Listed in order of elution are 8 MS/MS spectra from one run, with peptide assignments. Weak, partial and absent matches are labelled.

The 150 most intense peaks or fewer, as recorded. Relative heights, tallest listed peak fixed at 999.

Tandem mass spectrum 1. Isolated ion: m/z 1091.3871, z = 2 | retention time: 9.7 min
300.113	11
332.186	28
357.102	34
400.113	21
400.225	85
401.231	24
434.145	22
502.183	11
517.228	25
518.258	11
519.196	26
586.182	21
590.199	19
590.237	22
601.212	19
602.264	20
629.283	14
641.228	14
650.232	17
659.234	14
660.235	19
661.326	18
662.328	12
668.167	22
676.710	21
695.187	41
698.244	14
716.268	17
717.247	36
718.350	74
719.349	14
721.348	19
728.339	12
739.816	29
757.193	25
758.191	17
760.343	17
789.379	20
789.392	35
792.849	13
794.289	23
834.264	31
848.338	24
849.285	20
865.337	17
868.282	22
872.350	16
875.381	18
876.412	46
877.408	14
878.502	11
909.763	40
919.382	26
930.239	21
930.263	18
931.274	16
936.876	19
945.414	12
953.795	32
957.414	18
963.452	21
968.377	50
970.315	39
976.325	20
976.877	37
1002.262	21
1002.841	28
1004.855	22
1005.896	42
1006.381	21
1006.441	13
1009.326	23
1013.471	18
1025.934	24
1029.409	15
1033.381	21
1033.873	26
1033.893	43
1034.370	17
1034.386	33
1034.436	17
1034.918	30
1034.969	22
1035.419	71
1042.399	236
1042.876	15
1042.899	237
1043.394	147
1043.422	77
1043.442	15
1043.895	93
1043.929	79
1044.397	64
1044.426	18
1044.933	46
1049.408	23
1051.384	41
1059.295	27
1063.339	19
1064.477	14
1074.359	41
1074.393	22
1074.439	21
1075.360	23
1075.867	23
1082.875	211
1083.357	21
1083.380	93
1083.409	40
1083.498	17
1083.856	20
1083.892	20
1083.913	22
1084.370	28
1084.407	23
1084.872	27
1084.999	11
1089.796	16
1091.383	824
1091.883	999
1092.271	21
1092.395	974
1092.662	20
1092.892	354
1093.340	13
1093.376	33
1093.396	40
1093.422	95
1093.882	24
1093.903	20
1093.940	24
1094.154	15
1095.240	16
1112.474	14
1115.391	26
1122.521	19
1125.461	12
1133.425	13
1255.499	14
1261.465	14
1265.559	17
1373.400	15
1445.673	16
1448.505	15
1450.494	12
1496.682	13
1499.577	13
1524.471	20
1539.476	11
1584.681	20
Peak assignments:
ion	m/z
b2-NH3+	300.113
y3+	332.186
y5+	518.258
b4+	519.196
y6-H2O+	629.283
b6-H3PO4+	717.247
b14++	868.282
y8+	876.412
y8+ isotope	877.408
b7+	930.263
b7+ isotope	931.274
y9-H2O+	945.414
y9+	963.452
y17-NH3++	1002.841
b17-H2O++	1009.326
prec-H3PO4++	1042.399
prec-H3PO4++ isotope	1042.899
prec-H3PO4++ 2nd isotope	1043.394
prec-H3PO4++ 3rd isotope	1043.895
b8+	1059.295
prec-NH3++	1082.875
prec-NH3++ isotope	1083.380
prec++	1091.383
prec++ isotope	1091.883
Sequence: C[+57.0215]RSDS[+79.9663]EDEC[+57.0215]STQEADGQK
Confidence: favoured, 80%
Other contenders: C[+57.0215]RS[+79.9663]DSEDEC[+57.0215]STQEADGQK, outside chance, 5%
The site of the modification is ambiguous.
Observed mass: 2180.760 Da

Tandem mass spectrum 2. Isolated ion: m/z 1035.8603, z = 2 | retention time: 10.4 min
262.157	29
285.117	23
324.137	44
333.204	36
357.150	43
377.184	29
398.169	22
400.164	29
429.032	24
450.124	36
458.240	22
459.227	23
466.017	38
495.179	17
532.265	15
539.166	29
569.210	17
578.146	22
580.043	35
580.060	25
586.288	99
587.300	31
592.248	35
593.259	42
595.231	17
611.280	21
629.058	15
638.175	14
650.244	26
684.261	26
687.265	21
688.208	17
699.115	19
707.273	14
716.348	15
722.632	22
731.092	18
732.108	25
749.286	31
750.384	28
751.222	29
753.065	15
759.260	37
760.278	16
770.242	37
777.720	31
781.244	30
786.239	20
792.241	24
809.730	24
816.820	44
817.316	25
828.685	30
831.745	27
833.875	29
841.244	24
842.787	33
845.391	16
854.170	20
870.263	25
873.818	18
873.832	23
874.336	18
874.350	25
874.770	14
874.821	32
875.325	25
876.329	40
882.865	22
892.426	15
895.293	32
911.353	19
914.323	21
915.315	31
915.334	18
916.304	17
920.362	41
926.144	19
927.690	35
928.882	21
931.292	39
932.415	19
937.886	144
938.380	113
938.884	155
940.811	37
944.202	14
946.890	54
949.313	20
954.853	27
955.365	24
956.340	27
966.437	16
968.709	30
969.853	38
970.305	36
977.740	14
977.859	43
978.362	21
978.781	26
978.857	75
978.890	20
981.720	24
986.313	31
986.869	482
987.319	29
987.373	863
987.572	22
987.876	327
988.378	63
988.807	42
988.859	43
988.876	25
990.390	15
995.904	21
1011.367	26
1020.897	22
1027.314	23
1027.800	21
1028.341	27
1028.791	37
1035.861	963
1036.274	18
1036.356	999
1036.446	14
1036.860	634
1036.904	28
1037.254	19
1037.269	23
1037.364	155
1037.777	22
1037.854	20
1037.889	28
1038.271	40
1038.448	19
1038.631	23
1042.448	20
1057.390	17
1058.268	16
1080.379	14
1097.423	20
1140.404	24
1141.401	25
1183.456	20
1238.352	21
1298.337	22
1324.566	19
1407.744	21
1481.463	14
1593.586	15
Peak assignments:
ion	m/z
b5+	586.288
y5+	592.248
y6+	707.273
y8+	931.292
prec-H3PO4++	986.869
prec-H3PO4++ isotope	987.373
prec-H3PO4++ 2nd isotope	987.876
prec-H3PO4++ 3rd isotope	988.378
b8+	1011.367
b9+	1140.404
b9+ isotope	1141.401
Sequence: RSDVQEES[+79.9663]EGS[+79.9663]DTDDNK
Confidence: probable, 85%
Matched intensity: 23%
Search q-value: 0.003
Observed mass: 2069.706 Da
Order taken from the database: R1-Q5, E6-S8, G10-S11, T13-K17

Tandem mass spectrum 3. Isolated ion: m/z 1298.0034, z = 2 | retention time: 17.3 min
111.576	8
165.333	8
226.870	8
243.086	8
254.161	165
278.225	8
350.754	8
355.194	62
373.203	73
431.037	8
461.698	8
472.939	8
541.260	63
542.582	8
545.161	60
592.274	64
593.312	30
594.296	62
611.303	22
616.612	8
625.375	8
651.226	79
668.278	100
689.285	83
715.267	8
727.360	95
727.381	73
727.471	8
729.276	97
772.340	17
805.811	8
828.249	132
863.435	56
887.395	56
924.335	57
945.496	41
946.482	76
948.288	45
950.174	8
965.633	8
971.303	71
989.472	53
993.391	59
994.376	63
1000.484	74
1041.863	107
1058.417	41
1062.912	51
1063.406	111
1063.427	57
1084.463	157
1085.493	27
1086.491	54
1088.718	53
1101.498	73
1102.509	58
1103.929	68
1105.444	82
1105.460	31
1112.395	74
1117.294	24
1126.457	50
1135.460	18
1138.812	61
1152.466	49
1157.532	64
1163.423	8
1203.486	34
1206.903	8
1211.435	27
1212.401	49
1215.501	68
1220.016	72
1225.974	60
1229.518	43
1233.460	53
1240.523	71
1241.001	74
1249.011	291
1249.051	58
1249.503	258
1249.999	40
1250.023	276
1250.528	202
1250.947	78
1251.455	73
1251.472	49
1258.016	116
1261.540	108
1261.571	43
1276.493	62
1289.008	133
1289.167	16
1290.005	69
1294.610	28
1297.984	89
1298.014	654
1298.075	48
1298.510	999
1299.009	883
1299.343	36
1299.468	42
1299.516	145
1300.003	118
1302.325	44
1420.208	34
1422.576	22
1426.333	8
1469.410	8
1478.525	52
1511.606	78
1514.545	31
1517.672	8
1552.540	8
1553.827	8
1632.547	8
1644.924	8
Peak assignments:
ion	m/z
b2+	254.161
y3-H2O+	355.194
y3+	373.203
y5-H2O+	593.312
y5-NH3+	594.296
y5+	611.303
b7+	727.381
y17++	1041.863
b19-H3PO4++	1062.912
b19-H3PO4++ isotope	1063.406
y9+	1084.463
y21-NH3++	1211.435
b11+	1229.518
y10-H2O+	1233.460
prec-H3PO4++	1249.011
prec-H3PO4++ isotope	1249.503
prec-H3PO4++ 2nd isotope	1249.999
y10+	1251.472
prec-H2O++	1289.008
y12-NH3+	1478.525
Sequence: RPSTAVDEEDEDS[+79.9663]PSEC[+57.0215]HTPEK
Confidence: probable, 90%
Matched intensity: 20%
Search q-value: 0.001
Observed mass: 2593.992 Da
Order taken from the database: R1-P2, S3-A5, V6-D7, E8-E11, P14-C17, H18-T19, P20-K22

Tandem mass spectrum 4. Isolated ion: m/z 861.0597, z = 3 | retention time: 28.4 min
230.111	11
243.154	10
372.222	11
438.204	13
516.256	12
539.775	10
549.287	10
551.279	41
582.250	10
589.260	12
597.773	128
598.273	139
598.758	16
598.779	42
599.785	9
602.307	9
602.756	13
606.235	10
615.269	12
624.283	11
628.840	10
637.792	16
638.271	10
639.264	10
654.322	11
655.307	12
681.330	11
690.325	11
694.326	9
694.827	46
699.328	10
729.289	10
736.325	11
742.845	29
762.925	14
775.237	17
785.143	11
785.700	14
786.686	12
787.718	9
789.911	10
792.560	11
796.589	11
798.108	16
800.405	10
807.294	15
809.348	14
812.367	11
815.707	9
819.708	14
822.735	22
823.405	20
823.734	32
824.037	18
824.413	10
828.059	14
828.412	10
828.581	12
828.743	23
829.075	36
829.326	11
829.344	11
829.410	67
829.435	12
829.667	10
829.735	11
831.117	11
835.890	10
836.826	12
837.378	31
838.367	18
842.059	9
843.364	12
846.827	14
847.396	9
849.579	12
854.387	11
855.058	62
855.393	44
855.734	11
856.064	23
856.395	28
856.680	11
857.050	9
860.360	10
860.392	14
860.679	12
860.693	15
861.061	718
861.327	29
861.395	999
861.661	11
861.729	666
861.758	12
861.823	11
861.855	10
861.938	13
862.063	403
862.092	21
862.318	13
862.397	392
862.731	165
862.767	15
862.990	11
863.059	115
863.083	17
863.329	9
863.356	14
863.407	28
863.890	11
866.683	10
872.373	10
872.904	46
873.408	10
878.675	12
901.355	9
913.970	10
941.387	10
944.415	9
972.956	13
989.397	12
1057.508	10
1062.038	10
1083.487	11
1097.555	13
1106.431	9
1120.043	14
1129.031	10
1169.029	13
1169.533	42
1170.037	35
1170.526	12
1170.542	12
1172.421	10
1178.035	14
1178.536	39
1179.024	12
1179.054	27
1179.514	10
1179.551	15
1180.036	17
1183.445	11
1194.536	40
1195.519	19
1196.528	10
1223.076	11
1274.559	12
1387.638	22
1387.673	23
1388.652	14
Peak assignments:
ion	m/z
PPGDAL internal	551.279
y10-NH3++	589.260
y10++	597.773
y10++ isotope	598.273
y10++ 2nd isotope	598.779
b13++	637.792
b6+	639.264
y11++	654.322
y12-NH3++	681.330
b14++	694.326
b7+	736.325
b15++	742.845
prec-H3PO4+++	828.412
prec-H3PO4+++ isotope	828.743
prec-H3PO4+++ 2nd isotope	829.075
prec-H3PO4+++ 3rd isotope	829.410
b8+	837.378
prec-H2O+++	855.058
prec-H2O+++ isotope	855.393
prec-H2O+++ 2nd isotope	855.734
prec-H2O+++ 3rd isotope	856.064
prec+++	861.061
prec+++ isotope	861.395
prec+++ 2nd isotope	861.729
y16-H2O++	863.890
y16++	872.904
y16++ isotope	873.408
y7+	901.355
y22++	1179.054
y22++ isotope	1179.551
y10+	1194.536
b13+	1274.559
b14+	1387.638
b14+ isotope	1388.652
Sequence: HSPTSEPTPPGDALPPVSS[+79.9663]PHTHR
Confidence: favoured, 65%
Other contenders: HSPTSEPTPPGDALPPVS[+79.9663]SPHTHR, outside chance, 15%; HSPTSEPTPPGDALPPVSSPHT[+79.9663]HR, outside chance, 10%
The site of the modification is ambiguous.
Observed mass: 2580.157 Da

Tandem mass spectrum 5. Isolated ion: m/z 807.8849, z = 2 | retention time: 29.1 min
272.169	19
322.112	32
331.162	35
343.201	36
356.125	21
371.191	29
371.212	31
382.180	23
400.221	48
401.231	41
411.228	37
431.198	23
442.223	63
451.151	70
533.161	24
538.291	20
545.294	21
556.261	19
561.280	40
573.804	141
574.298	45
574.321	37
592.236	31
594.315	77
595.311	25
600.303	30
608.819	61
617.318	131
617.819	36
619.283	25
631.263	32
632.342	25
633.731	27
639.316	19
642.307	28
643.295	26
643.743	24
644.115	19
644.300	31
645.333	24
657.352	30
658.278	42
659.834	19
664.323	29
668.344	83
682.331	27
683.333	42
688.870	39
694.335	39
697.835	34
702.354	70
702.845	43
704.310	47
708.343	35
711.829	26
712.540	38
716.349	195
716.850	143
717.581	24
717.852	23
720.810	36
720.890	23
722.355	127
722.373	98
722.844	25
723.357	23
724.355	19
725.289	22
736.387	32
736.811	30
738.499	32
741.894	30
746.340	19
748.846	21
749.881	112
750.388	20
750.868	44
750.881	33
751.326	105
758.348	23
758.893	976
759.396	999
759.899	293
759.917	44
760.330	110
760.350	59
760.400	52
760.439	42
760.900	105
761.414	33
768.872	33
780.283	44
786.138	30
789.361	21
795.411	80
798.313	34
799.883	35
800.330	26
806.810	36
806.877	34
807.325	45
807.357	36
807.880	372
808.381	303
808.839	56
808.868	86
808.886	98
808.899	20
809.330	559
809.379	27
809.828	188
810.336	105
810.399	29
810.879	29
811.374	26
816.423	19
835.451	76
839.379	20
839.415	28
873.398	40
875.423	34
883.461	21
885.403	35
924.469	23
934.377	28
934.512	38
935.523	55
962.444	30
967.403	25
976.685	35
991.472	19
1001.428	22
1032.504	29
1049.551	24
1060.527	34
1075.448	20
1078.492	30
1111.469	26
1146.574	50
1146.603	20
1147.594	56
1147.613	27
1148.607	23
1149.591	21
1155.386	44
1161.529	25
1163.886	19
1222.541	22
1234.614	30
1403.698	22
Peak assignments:
ion	m/z
y2+	272.169
b4-H3PO4+	371.191
b4-H2O+	451.151
y10++	573.804
y5+	594.315
y11-NH3++	608.819
y11++	617.318
y11++ isotope	617.819
b7-H3PO4+	682.331
y13-H3PO4++	702.354
b13-H2O++	711.829
y6+	722.373
prec-H3PO4++	758.893
prec-H3PO4++ isotope	759.396
prec-H3PO4++ 2nd isotope	759.899
b8-H3PO4+	795.411
y7+	835.451
y8+	934.512
y9-NH3+	1032.504
y9+	1049.551
b10+	1078.492
y10+	1146.603
y10+ isotope	1147.613
y10+ 2nd isotope	1148.607
y13-H3PO4+	1403.698
Sequence: LS[+79.9663]TSPDVIQGHQPR
Confidence: uncertain, 60%
Other contenders: LST[+79.9663]SPDVIQGHQPR, outside chance, 35%
The site of the modification is ambiguous.
Observed mass: 1613.755 Da

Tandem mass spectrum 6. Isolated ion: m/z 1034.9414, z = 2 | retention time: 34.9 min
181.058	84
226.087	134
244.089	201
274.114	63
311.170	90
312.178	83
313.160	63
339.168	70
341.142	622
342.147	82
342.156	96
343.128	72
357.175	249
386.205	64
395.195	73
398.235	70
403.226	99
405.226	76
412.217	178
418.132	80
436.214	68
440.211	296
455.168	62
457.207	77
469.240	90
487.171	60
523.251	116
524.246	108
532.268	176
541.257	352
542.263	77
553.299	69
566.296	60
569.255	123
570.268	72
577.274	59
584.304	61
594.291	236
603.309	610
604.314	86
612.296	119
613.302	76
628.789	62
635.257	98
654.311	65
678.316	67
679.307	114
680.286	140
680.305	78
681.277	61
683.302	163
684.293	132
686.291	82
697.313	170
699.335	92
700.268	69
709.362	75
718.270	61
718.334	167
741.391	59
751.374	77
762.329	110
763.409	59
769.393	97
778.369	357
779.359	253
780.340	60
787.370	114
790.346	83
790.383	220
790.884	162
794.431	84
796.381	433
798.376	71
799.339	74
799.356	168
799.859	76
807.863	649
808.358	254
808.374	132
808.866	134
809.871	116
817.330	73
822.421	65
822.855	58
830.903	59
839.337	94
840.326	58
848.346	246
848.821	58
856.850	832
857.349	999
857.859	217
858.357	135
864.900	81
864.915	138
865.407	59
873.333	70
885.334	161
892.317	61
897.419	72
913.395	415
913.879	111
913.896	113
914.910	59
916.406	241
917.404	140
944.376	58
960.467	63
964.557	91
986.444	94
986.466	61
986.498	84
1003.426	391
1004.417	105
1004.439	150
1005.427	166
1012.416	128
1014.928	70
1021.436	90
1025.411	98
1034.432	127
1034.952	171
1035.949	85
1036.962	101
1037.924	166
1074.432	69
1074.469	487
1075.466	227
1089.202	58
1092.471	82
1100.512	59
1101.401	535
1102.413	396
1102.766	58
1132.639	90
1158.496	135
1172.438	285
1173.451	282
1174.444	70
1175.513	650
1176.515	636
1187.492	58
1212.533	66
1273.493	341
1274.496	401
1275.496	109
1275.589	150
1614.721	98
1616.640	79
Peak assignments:
ion	m/z
b2+	244.089
b3-H2O+	339.168
PEN internal	341.142
PEN internal isotope	342.147
b3+	357.175
y3-NH3+	386.205
y3+	403.226
b4-H2O+	436.214
PENV internal	440.211
y4+	532.268
PENVT internal	541.257
PENVT internal isotope	542.263
y5+	603.309
y5+ isotope	604.314
PENVTA internal	612.296
PENVTA internal isotope	613.302
b6-H2O+	679.307
b6-NH3+	680.286
b6-H2O+ isotope	680.305
b6+	697.313
y6+	718.334
b7-H2O+	778.369
b7-NH3+	779.359
b7+	796.381
y15-H3PO4++	807.863
y15-H3PO4++ isotope	808.358
y15-H3PO4++ 2nd isotope	808.866
y15-NH3++	848.346
y15++	856.850
y15++ isotope	857.349
y7+	885.334
b8+	897.419
y16++	913.395
y16++ isotope	913.896
y8-H3PO4+	916.406
y8-H3PO4+ isotope	917.404
y9-H3PO4+	1003.426
y10-H3PO4+	1074.469
y10-H3PO4+ isotope	1075.466
y9+	1101.401
y9+ isotope	1102.413
y10+	1172.438
y11-H3PO4+	1175.513
y11-H3PO4+ isotope	1176.515
y11+	1273.493
y11+ isotope	1274.496
y11+ 2nd isotope	1275.496
y15-H3PO4+	1614.721
Sequence: ENLPENVTASES[+79.9663]DAEVER
Confidence: secure, 98%
Matched intensity: 59%
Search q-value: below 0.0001
Observed mass: 2067.868 Da
Order taken from the database: E1-N2, P4-N6, S10-E11, V16-R18

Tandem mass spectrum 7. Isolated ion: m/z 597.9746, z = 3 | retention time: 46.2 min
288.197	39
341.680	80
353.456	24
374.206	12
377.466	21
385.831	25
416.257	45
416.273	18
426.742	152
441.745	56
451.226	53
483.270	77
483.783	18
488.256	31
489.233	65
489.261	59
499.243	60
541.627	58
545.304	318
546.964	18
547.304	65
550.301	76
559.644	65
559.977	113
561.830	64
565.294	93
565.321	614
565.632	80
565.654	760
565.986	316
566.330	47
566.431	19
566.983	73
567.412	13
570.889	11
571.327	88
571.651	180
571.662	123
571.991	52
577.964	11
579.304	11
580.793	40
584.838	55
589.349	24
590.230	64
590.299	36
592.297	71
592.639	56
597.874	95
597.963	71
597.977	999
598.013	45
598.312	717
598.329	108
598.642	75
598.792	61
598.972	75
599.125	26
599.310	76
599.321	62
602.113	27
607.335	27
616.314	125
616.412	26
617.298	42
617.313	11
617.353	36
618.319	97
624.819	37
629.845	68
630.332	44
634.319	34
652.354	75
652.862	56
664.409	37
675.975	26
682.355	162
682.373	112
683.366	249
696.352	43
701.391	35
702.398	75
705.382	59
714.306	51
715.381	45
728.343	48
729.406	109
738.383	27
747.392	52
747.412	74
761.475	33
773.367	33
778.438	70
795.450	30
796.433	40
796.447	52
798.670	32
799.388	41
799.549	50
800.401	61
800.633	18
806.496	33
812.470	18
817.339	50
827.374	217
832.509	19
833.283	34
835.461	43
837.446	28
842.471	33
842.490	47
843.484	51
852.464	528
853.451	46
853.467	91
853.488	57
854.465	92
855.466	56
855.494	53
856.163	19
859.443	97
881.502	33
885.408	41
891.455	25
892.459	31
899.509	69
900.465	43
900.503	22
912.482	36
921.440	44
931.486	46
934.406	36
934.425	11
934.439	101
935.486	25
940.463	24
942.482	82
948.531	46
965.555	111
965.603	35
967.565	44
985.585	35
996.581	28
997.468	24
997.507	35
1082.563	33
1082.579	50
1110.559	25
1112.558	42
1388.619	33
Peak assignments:
ion	m/z
y2+	288.197
y5++	341.680
y3+	416.257
y7++	426.742
y8++	483.270
b4-H3PO4+	488.256
b8++	499.243
y4+	545.304
prec-H3PO4+++	565.321
prec-H3PO4+++ isotope	565.654
prec-H3PO4+++ 2nd isotope	565.986
prec-NH3+++	592.297
prec+++	597.977
prec+++ isotope	598.312
prec+++ 2nd isotope	598.642
prec+++ 3rd isotope	598.972
b5-H3PO4+	616.314
b5-H3PO4+ isotope	617.313
y5+	682.355
b5+	714.306
b6-H3PO4+	729.406
y6+	795.450
b13-H2O++	800.401
b6+	827.374
b7-H3PO4+	842.490
y7+	852.464
y7+ isotope	853.467
y7+ 2nd isotope	854.465
y7+ 3rd isotope	855.466
b8-H3PO4+	899.509
b7+	940.463
y8-NH3+	948.531
y8+	965.555
b8+	997.468
a9+	1082.563
b9+	1110.559
Sequence: VRYS[+79.9663]QLLGLHEQLR
Confidence: secure, 99%
Matched intensity: 53%
Observed mass: 1790.902 Da
Order taken from the database: V1-Q5, L13-R14

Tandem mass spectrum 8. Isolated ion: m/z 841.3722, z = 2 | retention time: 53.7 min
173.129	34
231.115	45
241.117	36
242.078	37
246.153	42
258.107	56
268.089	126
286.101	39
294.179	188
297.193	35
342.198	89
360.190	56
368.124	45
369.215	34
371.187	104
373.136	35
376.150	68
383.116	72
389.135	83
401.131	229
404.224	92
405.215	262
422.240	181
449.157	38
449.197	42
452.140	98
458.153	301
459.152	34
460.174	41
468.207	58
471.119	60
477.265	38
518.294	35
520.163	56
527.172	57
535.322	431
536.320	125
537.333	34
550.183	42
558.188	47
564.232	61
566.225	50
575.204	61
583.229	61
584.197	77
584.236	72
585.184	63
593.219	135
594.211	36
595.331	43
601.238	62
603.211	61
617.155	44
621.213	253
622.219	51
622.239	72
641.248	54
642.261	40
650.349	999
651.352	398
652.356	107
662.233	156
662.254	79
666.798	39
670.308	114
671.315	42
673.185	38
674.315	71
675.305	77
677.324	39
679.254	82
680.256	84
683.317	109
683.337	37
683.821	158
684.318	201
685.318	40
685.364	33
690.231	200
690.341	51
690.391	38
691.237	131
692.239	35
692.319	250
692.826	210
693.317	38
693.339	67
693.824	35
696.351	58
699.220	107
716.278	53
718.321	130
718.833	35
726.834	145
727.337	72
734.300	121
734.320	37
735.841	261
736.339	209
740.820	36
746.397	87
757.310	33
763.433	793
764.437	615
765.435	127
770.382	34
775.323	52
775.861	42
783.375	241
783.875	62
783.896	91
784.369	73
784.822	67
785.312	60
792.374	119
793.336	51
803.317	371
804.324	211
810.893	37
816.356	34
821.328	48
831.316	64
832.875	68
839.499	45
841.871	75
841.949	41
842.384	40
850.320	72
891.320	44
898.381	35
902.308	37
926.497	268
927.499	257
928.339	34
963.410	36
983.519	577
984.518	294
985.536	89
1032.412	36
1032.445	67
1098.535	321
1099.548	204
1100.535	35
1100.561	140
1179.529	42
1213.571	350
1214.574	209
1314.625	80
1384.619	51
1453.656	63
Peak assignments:
ion	m/z
a2+	173.129
y2+	294.179
b3+	368.124
b4-H3PO4+	371.187
y3-NH3+	405.215
y3+	422.240
y4-NH3+	518.294
y4+	535.322
b5+	584.197
b6-H3PO4+	601.238
y5+	650.349
y5+ isotope	651.352
y5+ 2nd isotope	652.356
y12-H3PO4++	692.319
y12-H3PO4++ isotope	692.826
b6+	699.220
y13-H3PO4++	735.841
y13-H3PO4++ isotope	736.339
y6-NH3+	746.397
y6+	763.433
y6+ isotope	764.437
y6+ 2nd isotope	765.435
y13++	784.822
prec-H3PO4++	792.374
b8-H3PO4+	821.328
y7+	926.497
y7+ isotope	927.499
y8+	983.519
y8+ isotope	984.518
y9+	1098.535
y9+ isotope	1099.548
y10+	1213.571
y10+ isotope	1214.574
y11+	1314.625
Sequence: LSS[+79.9663]TDDGYIDLQFK
Confidence: favoured, 70%
Other contenders: LS[+79.9663]STDDGYIDLQFK, outside chance, 25%
The site of the modification is ambiguous.
Observed mass: 1680.730 Da

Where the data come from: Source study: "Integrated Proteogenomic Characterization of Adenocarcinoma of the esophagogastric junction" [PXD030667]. organism=Homo sapiens. Digestion of the proteins employed trypsin. Which instrument? autoflex.